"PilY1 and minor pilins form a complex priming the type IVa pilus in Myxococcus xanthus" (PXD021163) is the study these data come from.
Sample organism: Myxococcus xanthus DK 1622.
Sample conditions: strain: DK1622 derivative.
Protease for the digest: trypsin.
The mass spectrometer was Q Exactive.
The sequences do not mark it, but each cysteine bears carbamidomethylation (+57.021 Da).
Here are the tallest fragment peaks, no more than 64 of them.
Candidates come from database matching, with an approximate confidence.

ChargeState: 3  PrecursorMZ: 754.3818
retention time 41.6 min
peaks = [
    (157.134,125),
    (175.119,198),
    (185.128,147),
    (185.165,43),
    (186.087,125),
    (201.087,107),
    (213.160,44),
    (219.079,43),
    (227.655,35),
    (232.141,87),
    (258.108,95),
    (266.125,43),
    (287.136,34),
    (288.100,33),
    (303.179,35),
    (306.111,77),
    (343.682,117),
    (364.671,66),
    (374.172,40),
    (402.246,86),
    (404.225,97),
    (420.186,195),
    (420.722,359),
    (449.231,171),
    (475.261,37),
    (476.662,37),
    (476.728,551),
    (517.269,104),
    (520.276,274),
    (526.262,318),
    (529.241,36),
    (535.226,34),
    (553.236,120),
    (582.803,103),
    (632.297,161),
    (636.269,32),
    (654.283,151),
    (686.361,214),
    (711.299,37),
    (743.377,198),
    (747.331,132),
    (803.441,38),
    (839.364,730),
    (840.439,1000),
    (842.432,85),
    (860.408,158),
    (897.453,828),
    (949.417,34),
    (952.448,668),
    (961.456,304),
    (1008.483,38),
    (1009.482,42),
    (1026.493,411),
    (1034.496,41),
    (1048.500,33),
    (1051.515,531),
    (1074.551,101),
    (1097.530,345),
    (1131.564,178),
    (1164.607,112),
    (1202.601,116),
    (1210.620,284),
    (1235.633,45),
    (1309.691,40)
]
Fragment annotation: 175.119 [y(1) +R], 303.179 [y(2) +Q], 404.225 [y(3) +T], 475.261 [y(4) +A], 686.361 [y(6) +PN], 343.682 [y(6)++], 743.377 [y(7) +G], 840.439 [y(8) +P], 420.722 [y(8)++], 897.453 [y(9) +G], 449.231 [y(9)++], 1026.493 [y(10) +E], 1097.530 [y(11) +A], 1210.620 [y(12) +L], 1309.691 [y(13) +V], 266.125 [b(2) +HQ], 553.236 [b(5) +DTA], 654.283 [b(6) +T], 711.299 [b(7) +G], 839.364 [b(8) +Q], 420.186 [b(8)++], 952.448 [b(9) +L], 476.728 [b(9)++], 1051.515 [b(10) +V], 526.262 [b(10)++], 1164.607 [b(11) +L], 582.803 [b(11)++], 1235.633 [b(12) +A], 1008.483 [y(10)-H2O], 1009.482 [y(10)-NH3], 535.226 [b(5)-H2O], 636.269 [b(6)-H2O], 1034.496 [b(10)-NH3], 157.134 [int LA-CO], 185.128 [int LA], 185.165 [int LV-CO], 186.087 [int GQ], 201.087 [int AE], 213.160 [int LV], 258.108 [int AEG], 287.136 [int TGQ]
Best match: HQDTATGQLVLAEGPGPNATQR
Estimated probability: 0.99
PTMs: none
Monoisotopic mass: 2260.1196 Da
Precursor mass error: +1.7 ppm
Share of listed intensity explained: 80%
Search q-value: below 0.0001
Observed mass: 2260.124 Da
Stretches of unproven order: H1-Q2, D3-A5, P17-N18